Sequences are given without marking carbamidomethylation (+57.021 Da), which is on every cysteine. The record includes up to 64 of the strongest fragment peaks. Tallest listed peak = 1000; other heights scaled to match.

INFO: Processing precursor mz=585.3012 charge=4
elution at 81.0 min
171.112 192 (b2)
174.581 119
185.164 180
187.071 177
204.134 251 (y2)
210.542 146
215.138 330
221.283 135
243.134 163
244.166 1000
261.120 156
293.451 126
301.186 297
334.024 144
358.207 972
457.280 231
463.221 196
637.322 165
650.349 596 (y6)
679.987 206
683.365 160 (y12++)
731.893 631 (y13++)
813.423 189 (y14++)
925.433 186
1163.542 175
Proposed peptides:
#1 GLIEGENYPHLSQHIGEFLGK, probability 90%
Monoisotopic mass: 2337.1753 Da
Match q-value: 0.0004
Protein match: Methylthioribose kinase (mtnK, O31663)
Taxon: Bacillus subtilis

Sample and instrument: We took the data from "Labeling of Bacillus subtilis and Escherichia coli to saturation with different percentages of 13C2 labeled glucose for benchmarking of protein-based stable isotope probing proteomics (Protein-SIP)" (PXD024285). The study covers Escherichia coli and Bacillus subtilis subsp. subtilis 6051-HGW. Sample details: strain: ATCC 6051; material: cells; medium: Bacillus minimal medium with glucose; treatment: glucose-2-13C labeling; dose: 0% 13C2 glucose (natural abundance). Proteins were cut into peptides with trypsin. Which instrument and fragmentation? Q Exactive Plus and HCD.